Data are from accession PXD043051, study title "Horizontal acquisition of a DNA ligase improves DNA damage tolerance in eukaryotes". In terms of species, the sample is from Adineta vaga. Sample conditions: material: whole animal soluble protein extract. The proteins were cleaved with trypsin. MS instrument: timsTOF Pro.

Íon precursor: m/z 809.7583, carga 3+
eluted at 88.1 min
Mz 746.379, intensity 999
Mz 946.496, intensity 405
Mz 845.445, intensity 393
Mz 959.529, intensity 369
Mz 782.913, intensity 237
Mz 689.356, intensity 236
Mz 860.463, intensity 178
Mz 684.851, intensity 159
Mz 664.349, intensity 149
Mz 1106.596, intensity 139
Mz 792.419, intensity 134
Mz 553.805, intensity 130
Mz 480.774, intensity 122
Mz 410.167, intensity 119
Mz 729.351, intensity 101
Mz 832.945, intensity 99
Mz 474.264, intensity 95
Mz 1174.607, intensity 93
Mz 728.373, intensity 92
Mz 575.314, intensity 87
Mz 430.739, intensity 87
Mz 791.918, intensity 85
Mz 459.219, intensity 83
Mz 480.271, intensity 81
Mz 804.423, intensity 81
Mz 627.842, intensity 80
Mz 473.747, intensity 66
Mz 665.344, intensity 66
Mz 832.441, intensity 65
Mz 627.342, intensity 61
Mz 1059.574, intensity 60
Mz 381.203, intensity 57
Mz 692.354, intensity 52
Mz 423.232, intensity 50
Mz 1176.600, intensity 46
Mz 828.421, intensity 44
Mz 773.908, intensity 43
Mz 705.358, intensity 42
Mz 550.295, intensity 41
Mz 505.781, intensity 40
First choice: LLHADNPVVFFDITVGNTEIGR
Estimated probability: 0.99
Lower-ranked matches: nothing close
Chemical formula: C110H171N29O33
Theoretical neutral mass: 2426.2594 Da
Precursor error: -2.6 ppm
Intensity explained: 88%
Cleavages seen: 14 of 21
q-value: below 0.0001
Order not fixed by the main ion series: L1-D5, E19-R22
Ions assigned: y4 = 474.264, y5 = 575.314, y6 = 689.356, y7 = 746.379, y8 = 845.445, y8++ = 423.232, y9 = 946.496, y9++ = 473.747, y10 = 1059.574, y11 = 1174.607, b5 = 550.295, b6 = 664.349, b7++ = 381.203, b8 = 860.463, b8++ = 430.739, b9 = 959.529, b9++ = 480.271, b10 = 1106.596, b10++ = 553.805, b11++ = 627.342, b12++ = 684.851, b14++ = 791.918, y7-H2O = 728.373, y7-NH3 = 729.351, y8-NH3 = 828.421, b14-H2O++ = 782.913, b15-H2O++ = 832.441, b15-NH3++ = 832.945, int. PVVFFD = 705.358, b11++ 13C = 627.842, b14++ 13C = 792.419